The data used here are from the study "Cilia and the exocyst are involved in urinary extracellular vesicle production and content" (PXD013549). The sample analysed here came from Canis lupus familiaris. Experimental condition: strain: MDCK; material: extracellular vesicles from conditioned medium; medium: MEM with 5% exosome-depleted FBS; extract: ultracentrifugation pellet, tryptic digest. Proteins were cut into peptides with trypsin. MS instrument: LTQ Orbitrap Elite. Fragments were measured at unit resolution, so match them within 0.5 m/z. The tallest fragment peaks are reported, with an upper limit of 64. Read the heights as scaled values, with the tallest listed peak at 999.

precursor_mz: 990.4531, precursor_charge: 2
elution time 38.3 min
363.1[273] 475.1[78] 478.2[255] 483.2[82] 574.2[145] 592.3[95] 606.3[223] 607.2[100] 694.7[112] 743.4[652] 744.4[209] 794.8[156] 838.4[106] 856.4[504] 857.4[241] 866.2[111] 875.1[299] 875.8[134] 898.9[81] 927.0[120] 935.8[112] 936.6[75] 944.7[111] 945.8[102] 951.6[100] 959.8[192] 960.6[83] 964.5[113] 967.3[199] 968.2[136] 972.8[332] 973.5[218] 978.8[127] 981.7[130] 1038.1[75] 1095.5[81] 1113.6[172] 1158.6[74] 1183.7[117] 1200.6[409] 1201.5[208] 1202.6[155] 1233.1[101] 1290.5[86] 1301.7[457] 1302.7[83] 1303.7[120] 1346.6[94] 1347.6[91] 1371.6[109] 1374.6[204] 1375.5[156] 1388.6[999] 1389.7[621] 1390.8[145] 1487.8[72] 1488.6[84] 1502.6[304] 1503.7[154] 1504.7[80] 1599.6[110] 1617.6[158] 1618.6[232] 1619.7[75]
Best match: AC[+57.0215]C[+57.0215]TVSTSQELHKDTSR (confidence 0.99)
Mods: carbamidomethylation on C2 and carbamidomethylation on C3; Error: +4.0 ppm; Bonds covered: 12 of 16; Observed mass: 1978.892 Da; Stretches of unproven order: A1-C2, Q9-E10, T15-R17
Peak labels: y3+ 363.1 | b4-H2O+ 475.1 | y4+ 478.2 | b5-H2O+ 574.2 | y5+ 606.3 | y5+ M+1 607.2 | y6+ 743.4 | y6+ M+1 744.4 | y14++ 794.8 | y7-H2O+ 838.4 | y7+ 856.4 | y7+ M+1 857.4 | y15++ 875.1 | precursor-H2O++ 981.7 | y9-H2O+ 1095.5 | y9+ 1113.6 | y10+ 1200.6 | y10+ M+1 1201.5 | y11+ 1301.7 | y11+ M+1 1302.7 | a12+ 1346.6 | y12-NH3+ 1371.6 | b12+ 1374.6 | b12+ M+1 1375.5 | y12+ 1388.6 | y12+ M+1 1389.7 | y13+ 1487.8 | b13+ 1502.6 | b13+ M+1 1503.7 | b14-H2O+ 1599.6 | b14+ 1617.6